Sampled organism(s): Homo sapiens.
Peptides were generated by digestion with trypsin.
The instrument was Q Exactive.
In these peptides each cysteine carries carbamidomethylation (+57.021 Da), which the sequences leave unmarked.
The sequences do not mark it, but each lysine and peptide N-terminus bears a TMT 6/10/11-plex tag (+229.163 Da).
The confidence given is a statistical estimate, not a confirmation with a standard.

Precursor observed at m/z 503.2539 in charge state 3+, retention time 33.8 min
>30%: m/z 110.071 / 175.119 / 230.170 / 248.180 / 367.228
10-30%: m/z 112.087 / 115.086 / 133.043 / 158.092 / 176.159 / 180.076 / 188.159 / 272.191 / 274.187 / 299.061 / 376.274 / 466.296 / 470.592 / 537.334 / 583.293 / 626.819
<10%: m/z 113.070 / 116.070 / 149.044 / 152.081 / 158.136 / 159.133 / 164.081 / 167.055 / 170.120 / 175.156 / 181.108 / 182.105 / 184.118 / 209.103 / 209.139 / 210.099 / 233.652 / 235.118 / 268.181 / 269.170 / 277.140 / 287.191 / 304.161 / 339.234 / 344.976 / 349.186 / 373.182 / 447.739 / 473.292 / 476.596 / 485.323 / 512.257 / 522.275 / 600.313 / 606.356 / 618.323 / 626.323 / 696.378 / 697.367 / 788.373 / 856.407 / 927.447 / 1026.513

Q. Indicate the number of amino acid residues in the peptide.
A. A total of 10 residues.

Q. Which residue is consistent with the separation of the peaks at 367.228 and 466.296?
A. That is a gap of 99.068, so it matches valine (V) (residue mass 99.068).

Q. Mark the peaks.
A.
| m/z | ion |
|---|---|
| 175.119 | y(1) +R |
| 304.161 | y(2) +E |
| 367.228 | b(1) +H |
| 184.118 | b(1)(2+) |
| 466.296 | b(2) +V |
| 233.652 | b(2)(2+) |
| 537.334 | b(3) +A |
| 269.170 | b(3)(2+) |
| 697.367 | b(4) +C |
| 349.186 | b(4)(2+) |
| 158.092 | y(1)-17 |
| 373.182 | y(3)-98 |
| 522.275 | y(9)-98(2+) |
| 618.323 | b(9)-98(2+) |
| 339.234 | a(1) |
| 470.592 | prec-98(3+) |
| 110.071 | immonium H |
| 112.087 | immonium R-17 |
| 133.043 | immonium C(cam) |
| 230.170 | tag ion |

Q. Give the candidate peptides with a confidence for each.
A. HVACLARS[Phospho]ER (confidence 99%)

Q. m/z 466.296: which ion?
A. Identity of m/z 466.296: b(2) - the first 2 residues (HV), charge 1+.

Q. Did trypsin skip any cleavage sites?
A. The missed-cleavage count is 1, with no cut after R7.